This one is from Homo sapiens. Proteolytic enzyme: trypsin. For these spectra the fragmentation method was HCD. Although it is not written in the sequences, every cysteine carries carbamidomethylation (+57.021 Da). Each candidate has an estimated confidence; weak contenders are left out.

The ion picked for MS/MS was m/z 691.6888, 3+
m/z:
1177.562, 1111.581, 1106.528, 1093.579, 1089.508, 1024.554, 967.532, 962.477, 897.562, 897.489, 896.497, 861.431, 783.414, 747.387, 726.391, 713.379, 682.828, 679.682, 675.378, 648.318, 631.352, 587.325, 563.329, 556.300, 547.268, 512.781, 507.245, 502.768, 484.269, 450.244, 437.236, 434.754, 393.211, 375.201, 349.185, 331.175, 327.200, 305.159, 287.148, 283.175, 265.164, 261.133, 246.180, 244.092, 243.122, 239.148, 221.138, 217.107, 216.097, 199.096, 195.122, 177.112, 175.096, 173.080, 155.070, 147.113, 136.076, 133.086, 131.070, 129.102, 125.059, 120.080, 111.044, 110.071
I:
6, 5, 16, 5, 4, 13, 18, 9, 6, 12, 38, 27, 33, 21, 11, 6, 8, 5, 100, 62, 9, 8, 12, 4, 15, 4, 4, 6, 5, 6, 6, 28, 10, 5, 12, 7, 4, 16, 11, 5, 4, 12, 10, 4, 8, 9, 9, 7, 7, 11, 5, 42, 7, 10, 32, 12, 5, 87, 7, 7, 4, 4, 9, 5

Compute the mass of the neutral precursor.
The neutral mass is 2072.045 Da, from (m/z − 1.00728) × 3.

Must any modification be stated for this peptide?
Yes, report deamidation on Q19.

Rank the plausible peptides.
1. AGIAHLYGIAGSTNVTGDQ[Deamidated]VK	very high

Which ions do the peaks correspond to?
110.071,immonium H
129.102,y1-18
136.076,immonium Y
147.113,y1
216.097,internal AGS
246.180,y2
450.244,b5
484.269,b10(2+)
512.781,b11(2+)
547.268,y5
556.300,b12(2+)
563.329,b6
648.318,y6
713.379,b15(2+)
726.391,b7
747.387,y7
783.414,b8
861.431,y8
896.497,b9
962.477,y9
967.532,b10
1024.554,b11
1089.508,y11-17
1093.579,b12-18
1106.528,y11
1111.581,b12
1177.562,y12